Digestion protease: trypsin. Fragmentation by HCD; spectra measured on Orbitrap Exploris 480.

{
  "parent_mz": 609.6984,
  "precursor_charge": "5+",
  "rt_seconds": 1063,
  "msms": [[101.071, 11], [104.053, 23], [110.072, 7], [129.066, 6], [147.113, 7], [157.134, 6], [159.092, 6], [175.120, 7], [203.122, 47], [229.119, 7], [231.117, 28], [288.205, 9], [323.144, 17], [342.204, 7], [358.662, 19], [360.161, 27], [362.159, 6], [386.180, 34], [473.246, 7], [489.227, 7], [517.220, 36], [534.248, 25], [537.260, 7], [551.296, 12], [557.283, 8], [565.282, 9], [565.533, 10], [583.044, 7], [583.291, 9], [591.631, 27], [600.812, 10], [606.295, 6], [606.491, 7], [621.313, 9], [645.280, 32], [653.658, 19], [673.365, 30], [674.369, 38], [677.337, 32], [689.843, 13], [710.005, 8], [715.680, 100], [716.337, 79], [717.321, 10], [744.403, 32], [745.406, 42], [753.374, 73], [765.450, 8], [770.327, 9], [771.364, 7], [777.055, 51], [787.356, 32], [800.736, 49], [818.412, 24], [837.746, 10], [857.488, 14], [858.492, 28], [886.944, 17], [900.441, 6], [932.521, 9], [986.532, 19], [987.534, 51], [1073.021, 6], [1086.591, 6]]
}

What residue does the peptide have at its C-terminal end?
Arginine, R.

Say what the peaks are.
y1 +R 175.120; y5 551.296; y10++ 557.283; y11++ +Q 621.313; y12++ +H 689.843; y14++ +KE 818.412; y15++ +H 886.944; y15+++ 591.631; y16+++ +W 653.658; y17+++ +A 677.337; y19+++ +ID 753.374; y20+++ +A 777.055; y21+++ +A 800.736; b3 +RDN 386.180; b4 +M 517.220; b5 +Q 645.280; b5++ 323.144; b6++ +A 358.662; b7 +A 787.356; b8 +I 900.441; b18++ 1073.021; b18+++ 715.680; b7-NH3 770.327; a4 489.227; parent-NH3^5 606.295; internal ID 229.119; imm. Q 101.071; imm. M 104.053; imm. H 110.072; imm. W 159.092; parent-NH3^5 isotope 606.491

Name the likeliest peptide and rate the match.
RDNMQAAIDAWHKEHQGRPHDAAAYR (confidence 99%)
Likely also present: MVELAGNAGQVK [z=2] - y1 147.113; b2 231.117; b3 360.161; b4 473.246; y7 673.365; y8 744.403; y9 857.488; y10 986.532